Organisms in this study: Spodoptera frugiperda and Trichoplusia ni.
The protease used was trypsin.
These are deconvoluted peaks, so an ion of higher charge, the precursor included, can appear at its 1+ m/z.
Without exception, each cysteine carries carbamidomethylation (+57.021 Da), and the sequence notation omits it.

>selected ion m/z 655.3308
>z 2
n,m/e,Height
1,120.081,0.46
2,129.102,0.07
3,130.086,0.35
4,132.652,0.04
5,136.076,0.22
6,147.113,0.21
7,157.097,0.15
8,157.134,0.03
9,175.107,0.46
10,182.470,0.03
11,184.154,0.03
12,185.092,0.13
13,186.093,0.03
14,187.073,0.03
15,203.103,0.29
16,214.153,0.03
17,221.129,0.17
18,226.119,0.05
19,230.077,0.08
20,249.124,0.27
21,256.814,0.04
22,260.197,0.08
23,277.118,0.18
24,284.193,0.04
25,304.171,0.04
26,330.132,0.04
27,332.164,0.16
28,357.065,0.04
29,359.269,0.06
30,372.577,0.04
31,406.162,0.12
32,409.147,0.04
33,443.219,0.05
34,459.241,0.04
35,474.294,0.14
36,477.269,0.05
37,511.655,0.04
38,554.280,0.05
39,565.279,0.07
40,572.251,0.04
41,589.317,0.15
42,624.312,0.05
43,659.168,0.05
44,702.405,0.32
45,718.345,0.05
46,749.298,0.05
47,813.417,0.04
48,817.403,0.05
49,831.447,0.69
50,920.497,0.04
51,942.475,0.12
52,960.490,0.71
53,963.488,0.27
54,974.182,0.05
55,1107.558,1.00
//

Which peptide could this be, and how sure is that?
TTFEELDDVIK (99%)

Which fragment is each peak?
120.081 (Imm-F) | 129.102 (y1-H2O) | 130.086 (y1-NH3) | 147.113 (y1) | 175.107 (a2) | 185.092 (b2-H2O) | 203.103 (b2) | 221.129 (int TF-CO) | 249.124 (int TF) | 260.197 (y2) | 277.118 (int FE) | 330.132 (int DDV) | 332.164 (b3-H2O) | 359.269 (y3) | 406.162 (int FEE) | 474.294 (y4) | 554.280 (y9^2) | 589.317 (y5) | 702.405 (y6) | 831.447 (y7) | 942.475 (y8-H2O) | 960.490 (y8) | 1107.558 (y9)

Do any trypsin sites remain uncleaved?
No site was missed.

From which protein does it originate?
Protein seele isoform X1 (LOC113504346, A0A7E5WQI5, Trichoplusia ni), residues 33 to 43.

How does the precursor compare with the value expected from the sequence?
Error in ppm: +1.6 (calculated m/z 655.3297).

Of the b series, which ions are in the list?
b2.